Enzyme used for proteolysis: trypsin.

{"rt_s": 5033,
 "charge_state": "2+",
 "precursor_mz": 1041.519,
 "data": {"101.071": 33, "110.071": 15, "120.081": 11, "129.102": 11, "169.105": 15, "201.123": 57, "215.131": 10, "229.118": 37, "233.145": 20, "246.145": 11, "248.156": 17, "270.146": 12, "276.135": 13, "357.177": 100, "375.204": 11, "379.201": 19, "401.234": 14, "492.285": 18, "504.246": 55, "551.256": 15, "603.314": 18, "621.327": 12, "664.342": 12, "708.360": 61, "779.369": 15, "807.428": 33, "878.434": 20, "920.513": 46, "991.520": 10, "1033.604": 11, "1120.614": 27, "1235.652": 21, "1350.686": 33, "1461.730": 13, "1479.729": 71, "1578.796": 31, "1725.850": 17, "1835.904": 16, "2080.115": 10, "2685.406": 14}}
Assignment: DIQFVEDN(deam)SLLVSEIMTK, firm, 99%
Modified residues: deamidation on N8
Formula: C91H148N20O33S
Backbone bonds with an ion: 13 of 17
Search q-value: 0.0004
Measured neutral mass: 2081.023 Da
Fragment matches:
101.071: Q immonium
120.081: F immonium
129.102: y1-H2O
201.123: a2
229.118: b2
276.135: internal QF
357.177: b3
375.204: internal QFV
379.201: y3
492.285: y4
504.246: b4
603.314: b5
621.327: y5
708.360: y6
807.428: y7
920.513: y8
1033.604: y9
1235.652: y11
1350.686: y12
1479.729: y13
1578.796: y14
1725.850: y15
1835.904: y16-H2O